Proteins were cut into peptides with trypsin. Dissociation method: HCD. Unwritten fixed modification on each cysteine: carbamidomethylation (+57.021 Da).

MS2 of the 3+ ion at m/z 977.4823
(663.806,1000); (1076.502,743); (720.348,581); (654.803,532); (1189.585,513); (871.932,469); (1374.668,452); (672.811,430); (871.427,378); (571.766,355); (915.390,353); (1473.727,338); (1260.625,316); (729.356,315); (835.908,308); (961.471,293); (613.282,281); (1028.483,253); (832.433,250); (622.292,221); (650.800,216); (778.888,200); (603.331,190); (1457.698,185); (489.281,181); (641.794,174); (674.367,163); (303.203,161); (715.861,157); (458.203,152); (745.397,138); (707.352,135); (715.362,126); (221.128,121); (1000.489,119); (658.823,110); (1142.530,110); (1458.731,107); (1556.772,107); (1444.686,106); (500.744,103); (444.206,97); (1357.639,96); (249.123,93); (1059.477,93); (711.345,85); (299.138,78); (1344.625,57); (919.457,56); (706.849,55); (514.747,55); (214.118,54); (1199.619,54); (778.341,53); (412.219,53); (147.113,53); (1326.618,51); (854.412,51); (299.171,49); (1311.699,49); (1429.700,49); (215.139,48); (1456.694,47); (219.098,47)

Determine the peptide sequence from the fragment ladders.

The precursor ion at m/z 977.4823 carries charge 3+, so its neutral mass is 2929.425 Da.

y-ion ladder, read starting at the C-terminus, from H2O plus a proton (19.018):
y1 147.113: +128.095 = K
y 303.203: +156.090 = possibly R, or G + V (order not shown)
y 489.281: +186.078 = W
y 603.331: +114.050 = N
y 674.367: +71.036 = A
y 745.397: +71.030 = A
y 832.433: +87.036 = S
y 961.471: +129.038 = E
y 1076.502: +115.031 = D
y 1189.585: +113.083 = L/I
y 1260.625: +71.040 = A
y 1374.668: +114.043 = N
y 1473.727: +99.059 = V
Between the last y ion and the whole peptide (MH+): 1456.71 = a stretch that the mass alone does not identify

b ladder from the N-terminus, baseline proton = 1.007:
b2 249.123: +248.116 = possibly F + T (order not shown)
b 778.341: +529.218 = a stretch that the mass alone does not identify
b 915.390: +137.049 = H
b 1028.483: +113.093 = L/I
b 1142.530: +114.047 = N
b 1344.625: +202.095 = possibly A + M, or T + T (order not shown)
b 1457.698: +113.073 = L/I
b 1556.772: +99.074 = V

These steps get as far as [248.116 Da][529.218 Da]HLN[202.095 Da]LVNALDESAANW[156.090 Da]K, leaving the gaps open. Leu and Ile weigh the same, so both are written L.

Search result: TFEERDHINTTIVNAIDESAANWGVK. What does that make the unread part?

TF weighs 248.116, for the gap of 248.116.
EERD weighs 529.213, for the gap of 529.218.
TT weighs 202.095, for the gap of 202.095.
GV weighs 156.090, for the gap of 156.090.
Calculated mass 2929.421 Da; observed 2929.425 Da.

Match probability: 99%
Annotation:
147.11 y1
214.12 int(VN)
215.14 int(TI)
221.13 a2
249.12 b2
299.17 int(NAI)
303.20 y3
458.20 b7++
489.28 y4
514.75 b8++
571.77 b9++
603.33 y5
613.28 b10-H2O++
622.29 b10++
663.81 b11-H2O++
672.81 b11++
674.37 y6
720.35 b12-H2O++
729.36 b12++
745.40 y7
778.34 b6
778.89 b13++
832.43 y8
835.91 b14++
871.43 b15++
871.93 b15++ isotope
915.39 b7
919.46 b16-NH3++
961.47 y9
1000.49 a8
1028.48 b8
1059.48 y10-NH3
1076.50 y10
1142.53 b9
1189.59 y11
1260.63 y12
1326.62 b11-H2O
1344.63 b11
1357.64 y13-NH3
1374.67 y13
1429.70 a12
1456.69 y14-NH3
1457.70 b12
1473.73 y14
1556.77 b13